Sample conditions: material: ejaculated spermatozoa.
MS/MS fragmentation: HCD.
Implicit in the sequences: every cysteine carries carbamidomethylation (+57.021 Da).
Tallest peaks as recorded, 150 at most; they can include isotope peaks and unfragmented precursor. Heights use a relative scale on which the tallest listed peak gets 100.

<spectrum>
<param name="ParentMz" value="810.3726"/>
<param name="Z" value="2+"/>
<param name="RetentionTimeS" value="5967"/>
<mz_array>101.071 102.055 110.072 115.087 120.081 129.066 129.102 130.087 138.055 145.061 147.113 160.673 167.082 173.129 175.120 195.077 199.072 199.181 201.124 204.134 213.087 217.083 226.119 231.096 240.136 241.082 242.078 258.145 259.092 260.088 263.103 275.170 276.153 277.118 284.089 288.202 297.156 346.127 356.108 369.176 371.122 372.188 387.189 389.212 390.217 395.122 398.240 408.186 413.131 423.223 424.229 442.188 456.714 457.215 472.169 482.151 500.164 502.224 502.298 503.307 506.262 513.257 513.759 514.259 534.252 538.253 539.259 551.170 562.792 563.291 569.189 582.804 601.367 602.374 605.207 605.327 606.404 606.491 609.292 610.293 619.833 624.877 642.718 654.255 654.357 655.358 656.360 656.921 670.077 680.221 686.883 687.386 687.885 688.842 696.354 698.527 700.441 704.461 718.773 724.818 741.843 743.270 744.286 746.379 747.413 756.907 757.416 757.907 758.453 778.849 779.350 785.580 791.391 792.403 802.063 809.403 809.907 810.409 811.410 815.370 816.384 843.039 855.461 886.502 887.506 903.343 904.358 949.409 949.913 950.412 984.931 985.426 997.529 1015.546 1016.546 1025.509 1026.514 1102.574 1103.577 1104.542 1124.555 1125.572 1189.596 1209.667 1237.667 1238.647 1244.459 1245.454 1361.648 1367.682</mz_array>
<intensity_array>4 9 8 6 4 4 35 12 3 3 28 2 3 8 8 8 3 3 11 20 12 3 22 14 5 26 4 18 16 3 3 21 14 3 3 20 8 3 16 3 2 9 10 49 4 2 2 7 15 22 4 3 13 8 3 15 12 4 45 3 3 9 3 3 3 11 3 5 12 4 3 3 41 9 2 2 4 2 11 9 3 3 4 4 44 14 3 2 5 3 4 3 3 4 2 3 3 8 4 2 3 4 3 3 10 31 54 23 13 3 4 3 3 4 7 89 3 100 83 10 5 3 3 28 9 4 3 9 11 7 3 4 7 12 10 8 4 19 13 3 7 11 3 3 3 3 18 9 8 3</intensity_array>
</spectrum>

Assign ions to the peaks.
y1: 147.113
y2: 204.134
y3: 275.170
y4: 389.212
y5: 502.298
y6: 601.367
y7: 700.441
y9: 886.502
y10: 1015.546
y11: 1102.574
y12: 1189.596
y14: 1361.648
b2: 259.092
b6: 605.207
y1-H2O: 129.102
y1-NH3: 130.087
y3-NH3: 258.145
y4-NH3: 372.188
y10-H2O: 997.529
b2-H2O: 241.082
b3-H2O: 356.108
b4-H2O: 413.131
b5-H2O: 500.164
a1: 102.055
a2: 231.096
a3: 346.127
internal-DGS-H2O: 242.078
internal-DGS: 260.088
internal-VINA: 398.240
y4 isotope: 390.217
y5 isotope: 503.307
y6 isotope: 602.374
y9 isotope: 887.506
y10 isotope: 1016.546
y11 isotope: 1103.577

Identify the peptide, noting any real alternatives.
1. EEDGSSEEGVVINAGK	0.99

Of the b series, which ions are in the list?
b2 and b6.